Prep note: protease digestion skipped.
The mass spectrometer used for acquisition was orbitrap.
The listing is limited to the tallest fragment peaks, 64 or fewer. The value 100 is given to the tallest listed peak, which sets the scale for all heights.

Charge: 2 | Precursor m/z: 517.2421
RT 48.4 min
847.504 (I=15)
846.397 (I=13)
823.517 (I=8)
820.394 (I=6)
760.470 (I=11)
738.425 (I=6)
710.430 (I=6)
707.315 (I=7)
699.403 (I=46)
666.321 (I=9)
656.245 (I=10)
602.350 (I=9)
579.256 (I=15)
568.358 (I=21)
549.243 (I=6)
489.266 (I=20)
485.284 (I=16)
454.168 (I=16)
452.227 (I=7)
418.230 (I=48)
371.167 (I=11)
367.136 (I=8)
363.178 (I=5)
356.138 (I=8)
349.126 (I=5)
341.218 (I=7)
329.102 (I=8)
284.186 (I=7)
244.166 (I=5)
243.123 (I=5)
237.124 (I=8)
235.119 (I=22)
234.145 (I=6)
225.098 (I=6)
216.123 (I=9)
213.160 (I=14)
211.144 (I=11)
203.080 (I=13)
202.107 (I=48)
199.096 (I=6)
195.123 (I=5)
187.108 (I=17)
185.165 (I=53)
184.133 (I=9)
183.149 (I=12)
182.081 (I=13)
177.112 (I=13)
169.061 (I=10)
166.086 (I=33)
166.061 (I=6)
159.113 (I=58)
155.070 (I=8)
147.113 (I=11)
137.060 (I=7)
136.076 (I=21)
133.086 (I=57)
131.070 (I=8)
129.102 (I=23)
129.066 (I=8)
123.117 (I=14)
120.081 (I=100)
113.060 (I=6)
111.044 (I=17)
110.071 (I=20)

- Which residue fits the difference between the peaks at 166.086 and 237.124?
  The match is alanine (A): gap 71.038, residue mass 71.037.

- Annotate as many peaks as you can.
  - y1 +F, 166.09
- y2 +A, 237.12
- b2 +VL, 213.16
- b6, 666.32
- a2, 185.17
- int(HSM), 356.14
- int(NDH), 367.14
- int(NDHS), 454.17
- immonium H, 110.07
- immonium F, 120.08

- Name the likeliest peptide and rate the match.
  1. VLNDHSMAF (prob. 0.90)

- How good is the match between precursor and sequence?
  The mass error is -0.2 ppm, as the calculated m/z is 517.2422.

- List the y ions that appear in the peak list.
  y1 and y2.

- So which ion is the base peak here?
  The ion immonium F gives the peak at m/z 120.081; it corresponds to the immonium ion of phenylalanine.